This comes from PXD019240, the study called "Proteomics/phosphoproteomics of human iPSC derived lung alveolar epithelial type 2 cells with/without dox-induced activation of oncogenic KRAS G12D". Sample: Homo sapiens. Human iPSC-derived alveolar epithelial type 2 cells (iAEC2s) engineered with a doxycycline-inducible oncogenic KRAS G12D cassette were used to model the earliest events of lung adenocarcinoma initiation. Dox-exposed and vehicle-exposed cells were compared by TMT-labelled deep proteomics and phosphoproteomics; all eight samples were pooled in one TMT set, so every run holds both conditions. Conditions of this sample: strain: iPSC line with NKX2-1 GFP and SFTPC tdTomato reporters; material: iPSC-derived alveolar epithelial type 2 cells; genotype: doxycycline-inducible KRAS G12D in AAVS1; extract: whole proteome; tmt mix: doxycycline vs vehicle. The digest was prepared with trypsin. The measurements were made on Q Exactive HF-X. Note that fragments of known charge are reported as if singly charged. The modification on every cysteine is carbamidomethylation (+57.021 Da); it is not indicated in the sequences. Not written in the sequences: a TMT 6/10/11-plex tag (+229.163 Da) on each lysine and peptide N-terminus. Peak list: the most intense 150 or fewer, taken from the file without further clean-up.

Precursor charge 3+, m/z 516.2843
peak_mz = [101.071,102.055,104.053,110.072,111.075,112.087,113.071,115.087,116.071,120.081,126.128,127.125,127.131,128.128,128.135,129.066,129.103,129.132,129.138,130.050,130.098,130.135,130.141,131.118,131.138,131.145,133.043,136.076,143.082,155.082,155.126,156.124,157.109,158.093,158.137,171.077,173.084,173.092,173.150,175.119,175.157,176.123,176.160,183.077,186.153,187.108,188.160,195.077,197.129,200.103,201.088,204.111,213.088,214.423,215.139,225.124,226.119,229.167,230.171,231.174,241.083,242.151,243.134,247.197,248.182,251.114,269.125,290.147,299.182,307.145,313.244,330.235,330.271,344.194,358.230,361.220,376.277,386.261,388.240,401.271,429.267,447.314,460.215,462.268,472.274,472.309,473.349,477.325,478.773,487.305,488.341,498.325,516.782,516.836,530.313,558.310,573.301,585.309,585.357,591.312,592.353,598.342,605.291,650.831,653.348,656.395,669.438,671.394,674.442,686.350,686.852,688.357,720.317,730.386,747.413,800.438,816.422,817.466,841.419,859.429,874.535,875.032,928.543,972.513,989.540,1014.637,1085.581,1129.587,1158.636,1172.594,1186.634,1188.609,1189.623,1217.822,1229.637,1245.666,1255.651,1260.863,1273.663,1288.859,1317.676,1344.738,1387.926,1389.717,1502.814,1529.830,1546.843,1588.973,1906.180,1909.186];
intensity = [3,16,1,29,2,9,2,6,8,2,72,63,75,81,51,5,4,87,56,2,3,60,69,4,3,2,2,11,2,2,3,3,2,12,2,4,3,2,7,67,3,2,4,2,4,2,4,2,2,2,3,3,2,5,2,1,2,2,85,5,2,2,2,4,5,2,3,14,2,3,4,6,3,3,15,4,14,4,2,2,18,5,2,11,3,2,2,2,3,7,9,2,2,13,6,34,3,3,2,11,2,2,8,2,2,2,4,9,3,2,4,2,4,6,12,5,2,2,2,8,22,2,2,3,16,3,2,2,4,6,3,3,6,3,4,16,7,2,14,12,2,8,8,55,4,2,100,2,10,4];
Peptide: QAEIERETSVR 0.99
Modifications: only the fixed ones | Calculated monoisotopic mass: 1545.8314 Da | Precursor mass error: -0.2 ppm | Bond coverage: 10 of 10 | Species: Homo sapiens | Order taken from the database: none
Peak assignments:
101.071  imm. Q
102.055  imm. E
112.087  imm. R-17
126.128  reporter ion
127.125  reporter ion
127.131  reporter ion
128.128  reporter ion
128.135  reporter ion
129.132  reporter ion
129.138  reporter ion
130.135  reporter ion
130.141  reporter ion
131.138  reporter ion
131.145  reporter ion
157.109  y1-18
158.093  y1-17
175.119  y1
176.123  y1 iso1
230.171  tag ion
231.174  tag ion iso1
330.235  a1
344.194  y3-17
358.230  b1
361.220  y3
401.271  a2
429.267  b2
462.268  y4
478.773  b6(2+)
530.313  a3
558.310  b3
573.301  y5-18
585.309  b8-17(2+)
591.312  y5
671.394  b4
730.386  y6-17
747.413  y6
800.438  b5
859.429  y7-17
972.513  y8-17
989.540  y8
1085.581  b7
1158.636  a8
1172.594  y10-17
1186.634  b8
1189.623  y10
1245.666  a9
1255.651  b9-18
1273.663  b9
1546.843  parent